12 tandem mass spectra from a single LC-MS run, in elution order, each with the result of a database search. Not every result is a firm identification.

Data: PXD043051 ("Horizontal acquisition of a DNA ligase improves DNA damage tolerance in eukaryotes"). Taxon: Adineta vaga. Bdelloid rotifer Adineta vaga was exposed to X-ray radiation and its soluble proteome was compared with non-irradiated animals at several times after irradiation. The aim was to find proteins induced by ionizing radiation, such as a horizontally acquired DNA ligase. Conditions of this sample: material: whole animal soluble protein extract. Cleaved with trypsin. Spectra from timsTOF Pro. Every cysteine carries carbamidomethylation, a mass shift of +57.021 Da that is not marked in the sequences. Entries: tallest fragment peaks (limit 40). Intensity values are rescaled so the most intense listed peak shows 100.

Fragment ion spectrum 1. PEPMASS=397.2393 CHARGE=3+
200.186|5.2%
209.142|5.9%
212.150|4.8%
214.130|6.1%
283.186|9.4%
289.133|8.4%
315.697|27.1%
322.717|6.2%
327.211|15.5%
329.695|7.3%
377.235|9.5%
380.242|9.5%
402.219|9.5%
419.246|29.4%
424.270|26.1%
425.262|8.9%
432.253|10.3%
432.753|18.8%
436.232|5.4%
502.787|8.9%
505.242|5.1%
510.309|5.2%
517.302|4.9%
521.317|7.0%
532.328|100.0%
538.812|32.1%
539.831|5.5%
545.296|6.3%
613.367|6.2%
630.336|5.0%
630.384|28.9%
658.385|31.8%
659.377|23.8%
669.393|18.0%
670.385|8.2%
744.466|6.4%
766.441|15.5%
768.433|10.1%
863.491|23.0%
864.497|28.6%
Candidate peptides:
* LGRPPHLIMR (99%)
Mods: none | Calculated mass: 1188.6914 Da | Backbone bonds with an ion: 7 of 9 | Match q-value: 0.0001
Fragment ions: 214.130: internal GR, 289.133: y2-NH3, 327.211: b3, 329.695: b6²⁺, 377.235: b7-H2O²⁺, 402.219: y3-NH3, 419.246: y3, 424.270: b4, 432.253: y7²⁺, 510.309: y8²⁺, 521.317: b5, 532.328: y4, 538.812: y9²⁺, 630.384: a6, 658.385: b6, 669.393: y5, 766.441: y6, 863.491: y7

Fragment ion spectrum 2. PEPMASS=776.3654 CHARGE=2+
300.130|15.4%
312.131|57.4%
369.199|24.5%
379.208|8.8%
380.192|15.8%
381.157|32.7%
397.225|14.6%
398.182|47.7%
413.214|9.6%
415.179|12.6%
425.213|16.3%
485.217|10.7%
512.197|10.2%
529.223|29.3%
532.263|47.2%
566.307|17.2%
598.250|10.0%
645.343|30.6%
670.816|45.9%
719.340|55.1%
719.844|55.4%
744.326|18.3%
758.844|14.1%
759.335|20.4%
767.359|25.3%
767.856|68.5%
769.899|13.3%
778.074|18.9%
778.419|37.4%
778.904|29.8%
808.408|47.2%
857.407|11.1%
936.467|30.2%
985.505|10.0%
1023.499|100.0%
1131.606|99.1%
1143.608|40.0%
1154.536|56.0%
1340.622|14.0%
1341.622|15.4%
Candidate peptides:
* NPWMSQYIYGHR (99%)
Mods: none | Calculated mass: 1550.7089 Da | Backbone bonds with an ion: 9 of 11 | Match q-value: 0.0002
Fragment ions: 369.199: y3, 381.157: b3-NH3, 398.182: b3, 415.179: internal PWM, 512.197: b4-NH3, 529.223: b4, 532.263: y4, 598.250: b5-H2O, 645.343: y5, 670.816: y10²⁺, 719.340: y11²⁺, 719.844: y11²⁺ 13C, 767.359: precursor-H2O²⁺, 767.856: precursor-NH3²⁺, 808.408: y6, 936.467: y7, 1023.499: y8, 1154.536: y9, 1340.622: y10, 1341.622: y10 13C

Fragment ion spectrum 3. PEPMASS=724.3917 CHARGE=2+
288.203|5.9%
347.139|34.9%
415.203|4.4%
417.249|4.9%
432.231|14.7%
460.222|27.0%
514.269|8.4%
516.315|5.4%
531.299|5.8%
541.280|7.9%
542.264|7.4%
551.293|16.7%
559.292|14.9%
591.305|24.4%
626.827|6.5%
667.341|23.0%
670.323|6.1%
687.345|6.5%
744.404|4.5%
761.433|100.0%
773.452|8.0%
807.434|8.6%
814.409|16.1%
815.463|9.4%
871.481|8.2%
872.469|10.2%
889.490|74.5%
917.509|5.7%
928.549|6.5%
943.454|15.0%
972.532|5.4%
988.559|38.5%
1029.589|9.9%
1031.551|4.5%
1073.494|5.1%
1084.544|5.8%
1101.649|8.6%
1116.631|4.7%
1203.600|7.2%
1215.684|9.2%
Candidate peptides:
* TMNLVQPITFQR (99%)
Mods: none | Calculated mass: 1446.7653 Da | Backbone bonds with an ion: 6 of 11 | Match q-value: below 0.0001
Fragment ions: 347.139: b3, 432.231: a4, 460.222: b4, 531.299: a5, 541.280: b5-H2O, 542.264: b5-NH3, 551.293: y4, 559.292: b5, 670.323: b6-NH3, 687.345: b6, 744.404: y6-NH3, 761.433: y6, 871.481: y7-H2O, 872.469: y7-NH3, 889.490: y7, 988.559: y8, 1101.649: y9, 1215.684: y10

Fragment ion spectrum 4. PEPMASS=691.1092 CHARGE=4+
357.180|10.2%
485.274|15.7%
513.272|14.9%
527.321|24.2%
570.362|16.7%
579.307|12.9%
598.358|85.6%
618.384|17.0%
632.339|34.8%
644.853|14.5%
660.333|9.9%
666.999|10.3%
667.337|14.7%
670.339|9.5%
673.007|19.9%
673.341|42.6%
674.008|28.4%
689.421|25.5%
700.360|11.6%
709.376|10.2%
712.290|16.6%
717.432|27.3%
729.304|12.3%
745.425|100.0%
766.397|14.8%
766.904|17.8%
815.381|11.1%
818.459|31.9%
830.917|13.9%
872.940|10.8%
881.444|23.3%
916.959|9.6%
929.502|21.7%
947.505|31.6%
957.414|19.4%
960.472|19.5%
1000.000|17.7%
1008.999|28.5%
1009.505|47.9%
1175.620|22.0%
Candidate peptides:
* LKGDIAFPSATENEIDIEEAKELTK (99%)
Mods: none | Calculated mass: 2760.4069 Da | Backbone bonds with an ion: 15 of 24 | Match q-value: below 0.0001
Fragment ions: 357.180: internal NEI, 527.321: b5, 570.362: a6, 579.307: y10-H2O²⁺, 598.358: b6, 618.384: y5, 644.853: y11²⁺, 673.007: y18³⁺, 673.341: y18³⁺ 13C, 689.421: y6, 709.376: y12²⁺, 717.432: a7, 745.425: b7, 766.397: y13²⁺, 766.904: y13²⁺ 13C, 818.459: y7, 830.917: y14²⁺, 872.940: y15-NH3²⁺, 881.444: y15²⁺, 916.959: y16²⁺, 929.502: b9, 947.505: y8, 960.472: y17²⁺, 1000.000: y18-H2O²⁺, 1008.999: y18²⁺, 1009.505: y18²⁺ 13C, 1175.620: y10

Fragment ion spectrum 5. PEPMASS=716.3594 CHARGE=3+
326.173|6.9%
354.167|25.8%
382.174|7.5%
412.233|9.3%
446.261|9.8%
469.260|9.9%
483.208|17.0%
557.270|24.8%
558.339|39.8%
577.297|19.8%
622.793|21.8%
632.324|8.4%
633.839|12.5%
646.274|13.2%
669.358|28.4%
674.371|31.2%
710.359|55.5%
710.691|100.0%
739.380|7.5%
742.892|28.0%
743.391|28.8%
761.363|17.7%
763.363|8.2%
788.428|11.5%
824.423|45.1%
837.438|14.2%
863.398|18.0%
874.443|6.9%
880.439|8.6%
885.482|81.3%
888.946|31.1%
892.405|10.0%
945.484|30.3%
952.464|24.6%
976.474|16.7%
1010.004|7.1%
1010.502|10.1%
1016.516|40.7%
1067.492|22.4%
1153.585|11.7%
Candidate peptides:
* QELEYFALHMPTEPWKK (99%)
Mods: none | Calculated mass: 2146.0557 Da | Backbone bonds with an ion: 12 of 16 | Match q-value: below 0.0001
Fragment ions: 354.167: b3-NH3, 382.174: internal YFA, 412.233: internal PWK, 469.260: internal FALH, 483.208: b4-NH3, 557.270: b9-H2O²⁺, 558.339: y4, 577.297: y9²⁺, 622.793: b10-H2O²⁺, 633.839: y10²⁺, 646.274: b5-NH3, 669.358: y11²⁺, 710.359: precursor-H2O³⁺, 710.691: precursor-NH3³⁺, 739.380: internal PTEPWK, 742.892: y12²⁺, 743.391: y12²⁺ 13C, 788.428: y6, 824.423: y13²⁺, 863.398: b7-H2O, 880.439: y14-NH3²⁺, 885.482: y7, 888.946: y14²⁺, 945.484: y15²⁺, 976.474: b8-H2O, 1010.004: y16²⁺, 1010.502: y16²⁺ 13C, 1016.516: y8, 1153.585: y9

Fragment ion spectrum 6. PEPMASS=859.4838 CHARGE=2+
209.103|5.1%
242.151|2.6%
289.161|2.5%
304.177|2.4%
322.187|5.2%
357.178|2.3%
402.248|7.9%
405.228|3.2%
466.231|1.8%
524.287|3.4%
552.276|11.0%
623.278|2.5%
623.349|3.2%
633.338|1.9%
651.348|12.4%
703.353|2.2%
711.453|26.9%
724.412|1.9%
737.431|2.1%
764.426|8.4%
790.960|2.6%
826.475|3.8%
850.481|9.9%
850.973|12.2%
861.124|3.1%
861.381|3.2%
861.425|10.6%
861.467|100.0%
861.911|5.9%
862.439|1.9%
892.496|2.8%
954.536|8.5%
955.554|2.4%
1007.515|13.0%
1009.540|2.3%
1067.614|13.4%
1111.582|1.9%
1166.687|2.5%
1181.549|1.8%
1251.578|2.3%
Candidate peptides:
* HALTEVLQDPLVLNR (99%)
Mods: none | Calculated mass: 1716.9523 Da | Backbone bonds with an ion: 10 of 14 | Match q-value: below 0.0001
Fragment ions: 209.103: b2, 242.151: internal LQ, 289.161: y2, 304.177: b3-H2O, 322.187: b3, 357.178: internal LQD, 402.248: y3, 405.228: b4-H2O, 552.276: b5, 623.349: a6, 633.338: b6-H2O, 651.348: b6, 711.453: y6, 764.426: b7, 790.960: y14²⁺, 826.475: y7, 850.481: precursor-H2O²⁺, 850.973: precursor-NH3²⁺, 892.496: b8, 954.536: y8, 1007.515: b9, 1067.614: y9, 1166.687: y10

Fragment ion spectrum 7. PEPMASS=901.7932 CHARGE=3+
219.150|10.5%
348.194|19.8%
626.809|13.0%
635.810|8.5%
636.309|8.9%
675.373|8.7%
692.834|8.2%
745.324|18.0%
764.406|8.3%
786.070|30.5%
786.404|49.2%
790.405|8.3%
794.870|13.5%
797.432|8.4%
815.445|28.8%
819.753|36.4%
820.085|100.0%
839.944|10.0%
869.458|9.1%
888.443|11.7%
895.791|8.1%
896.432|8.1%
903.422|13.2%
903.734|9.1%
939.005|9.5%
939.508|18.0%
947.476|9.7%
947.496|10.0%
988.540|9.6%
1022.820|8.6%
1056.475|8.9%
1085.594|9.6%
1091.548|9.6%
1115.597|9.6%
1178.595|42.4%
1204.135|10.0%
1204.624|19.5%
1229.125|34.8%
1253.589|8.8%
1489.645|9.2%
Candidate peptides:
* FVTPVYHPSIKDDGSICLDLLGEK (60%)
Fragment ions: 219.150: a2, 348.194: b3, 786.070: y21³⁺, 786.404: y21³⁺ 13C, 819.753: y22³⁺, 820.085: y22³⁺ 13C, 895.791: precursor-H2O³⁺, 947.496: y8, 1178.595: y21²⁺, 1204.624: y11, 1229.125: y22²⁺

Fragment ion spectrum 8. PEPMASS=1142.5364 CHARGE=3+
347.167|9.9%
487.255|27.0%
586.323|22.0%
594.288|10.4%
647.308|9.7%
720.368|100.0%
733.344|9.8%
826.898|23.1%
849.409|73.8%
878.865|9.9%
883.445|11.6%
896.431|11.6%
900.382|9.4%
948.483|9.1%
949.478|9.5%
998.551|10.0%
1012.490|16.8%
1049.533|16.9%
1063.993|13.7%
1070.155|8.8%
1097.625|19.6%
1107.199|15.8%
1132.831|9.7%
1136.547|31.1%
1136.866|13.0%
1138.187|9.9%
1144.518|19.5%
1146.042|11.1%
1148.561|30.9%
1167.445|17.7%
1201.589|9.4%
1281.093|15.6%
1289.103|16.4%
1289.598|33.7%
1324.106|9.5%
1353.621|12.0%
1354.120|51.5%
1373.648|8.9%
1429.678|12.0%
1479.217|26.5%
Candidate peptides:
* IDNPHDFQDLTSVVAISNCYSTVEPYIDGR (90%)
Mods: only the fixed ones | Calculated mass: 3424.5881 Da | Backbone bonds with an ion: 9 of 29 | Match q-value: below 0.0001
Fragment ions: 347.167: y3, 720.368: y6, 826.898: b15²⁺, 849.409: y7, 883.445: b16²⁺, 948.483: y8, 949.478: y8 13C, 1049.533: y9, 1063.993: b19²⁺, 1136.547: y10, 1136.866: precursor-NH3³⁺, 1289.103: b23²⁺, 1289.598: b23²⁺ 13C, 1353.621: b24²⁺

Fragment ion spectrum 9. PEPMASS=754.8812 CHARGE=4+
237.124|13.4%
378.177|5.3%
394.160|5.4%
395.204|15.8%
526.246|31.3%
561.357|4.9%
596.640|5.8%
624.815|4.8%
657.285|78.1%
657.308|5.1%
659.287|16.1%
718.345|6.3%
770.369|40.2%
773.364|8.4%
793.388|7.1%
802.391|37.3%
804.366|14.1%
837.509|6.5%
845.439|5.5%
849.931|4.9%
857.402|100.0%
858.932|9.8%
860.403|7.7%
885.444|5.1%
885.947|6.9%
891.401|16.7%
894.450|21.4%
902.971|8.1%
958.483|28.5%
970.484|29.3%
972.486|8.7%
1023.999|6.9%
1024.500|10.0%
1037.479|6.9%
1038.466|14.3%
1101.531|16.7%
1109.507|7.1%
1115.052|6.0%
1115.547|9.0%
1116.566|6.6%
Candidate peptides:
* TYEYTHNKPISTPALAQMISIMMYGR (99%)
Mods: none | Calculated mass: 3015.4657 Da | Backbone bonds with an ion: 15 of 25 | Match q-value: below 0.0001
Fragment ions: 237.124: a2, 378.177: y3-NH3, 394.160: b3, 395.204: y3, 526.246: y4, 596.640: b16³⁺, 657.285: y5, 718.345: b12²⁺, 770.369: y6, 793.388: b14-H2O²⁺, 802.391: b14²⁺, 849.931: b15-H2O²⁺, 857.402: y7, 858.932: b15²⁺, 885.444: y16²⁺, 885.947: b16-NH3²⁺, 894.450: b16²⁺, 958.483: b17²⁺, 970.484: y8, 972.486: y25³⁺, 1023.999: b18²⁺, 1024.500: b18²⁺ 13C, 1037.479: b8, 1101.531: y9, 1115.052: b20-H2O²⁺, 1115.547: b20-NH3²⁺
Probably mixed in: LTALAFSFFDGYR [z=2] - 804.366: y6, 891.401: y7, 1038.466: y8, 1109.507: y9

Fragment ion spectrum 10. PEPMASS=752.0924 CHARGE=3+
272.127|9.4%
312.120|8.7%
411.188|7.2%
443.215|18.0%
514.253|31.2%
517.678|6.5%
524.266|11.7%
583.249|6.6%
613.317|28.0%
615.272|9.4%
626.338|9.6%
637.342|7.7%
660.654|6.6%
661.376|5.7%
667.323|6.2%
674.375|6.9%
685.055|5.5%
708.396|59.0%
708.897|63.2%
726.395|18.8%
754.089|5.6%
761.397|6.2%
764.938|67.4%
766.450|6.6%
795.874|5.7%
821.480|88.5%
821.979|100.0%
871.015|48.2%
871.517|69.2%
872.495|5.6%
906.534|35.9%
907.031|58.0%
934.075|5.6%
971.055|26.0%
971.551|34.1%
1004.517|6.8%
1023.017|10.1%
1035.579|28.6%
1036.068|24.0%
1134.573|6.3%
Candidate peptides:
* ALEEAVILPVLRPEMFTGLR (90%)
Mods: none | Calculated mass: 2253.2555 Da | Backbone bonds with an ion: 7 of 19 | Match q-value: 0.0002
Fragment ions: 443.215: b4, 514.253: b5, 613.317: b6, 708.396: y12²⁺, 708.897: y12²⁺ 13C, 764.938: y13²⁺, 821.480: y14²⁺, 821.979: y14²⁺ 13C, 871.015: y15²⁺, 871.517: y15²⁺ 13C, 906.534: y16²⁺, 907.031: y16²⁺ 13C, 971.055: y17²⁺, 971.551: y17²⁺ 13C, 1035.579: y18²⁺

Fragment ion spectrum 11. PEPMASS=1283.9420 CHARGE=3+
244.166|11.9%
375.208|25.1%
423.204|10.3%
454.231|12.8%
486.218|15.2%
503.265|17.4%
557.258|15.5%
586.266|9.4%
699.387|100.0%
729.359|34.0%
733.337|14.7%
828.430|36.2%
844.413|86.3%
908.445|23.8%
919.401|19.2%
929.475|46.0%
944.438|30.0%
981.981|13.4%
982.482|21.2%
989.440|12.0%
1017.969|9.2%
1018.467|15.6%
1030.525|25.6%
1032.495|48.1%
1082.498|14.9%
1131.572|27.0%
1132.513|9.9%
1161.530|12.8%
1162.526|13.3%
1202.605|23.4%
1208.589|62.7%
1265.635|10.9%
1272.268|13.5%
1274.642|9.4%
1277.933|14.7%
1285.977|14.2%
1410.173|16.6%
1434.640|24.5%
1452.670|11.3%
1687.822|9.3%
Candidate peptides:
* QFFYFDAIECLPEDVFQPPTEAVTTTENKGSLR (90%)
Mods: only the fixed ones | Calculated mass: 3848.8244 Da | Backbone bonds with an ion: 8 of 32 | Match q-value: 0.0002
Fragment ions: 423.204: b3, 503.265: y9²⁺, 586.266: b4, 733.337: b5, 919.401: b7, 1032.495: b8, 1161.530: b9, 1162.526: b9 13C, 1277.933: precursor-H2O³⁺, 1434.640: b11

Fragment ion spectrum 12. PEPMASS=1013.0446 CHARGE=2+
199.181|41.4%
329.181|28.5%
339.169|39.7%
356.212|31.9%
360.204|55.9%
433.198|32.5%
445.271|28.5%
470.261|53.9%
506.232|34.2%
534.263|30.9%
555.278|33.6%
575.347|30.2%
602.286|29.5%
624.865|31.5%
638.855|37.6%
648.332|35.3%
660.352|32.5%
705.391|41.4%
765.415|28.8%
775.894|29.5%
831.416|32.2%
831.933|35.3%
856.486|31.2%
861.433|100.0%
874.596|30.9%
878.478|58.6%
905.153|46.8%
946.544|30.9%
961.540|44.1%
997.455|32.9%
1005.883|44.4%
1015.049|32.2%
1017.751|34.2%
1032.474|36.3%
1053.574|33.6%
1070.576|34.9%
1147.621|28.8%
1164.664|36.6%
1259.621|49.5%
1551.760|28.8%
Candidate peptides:
* IELNYDLLSLFEIDISK (90%)
Mods: none | Calculated mass: 2024.0718 Da | Backbone bonds with an ion: 4 of 16 | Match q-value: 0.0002
Fragment ions: 356.212: b3, 470.261: b4, 575.347: y5, 861.433: b7, 1147.621: y10-NH3, 1164.664: y10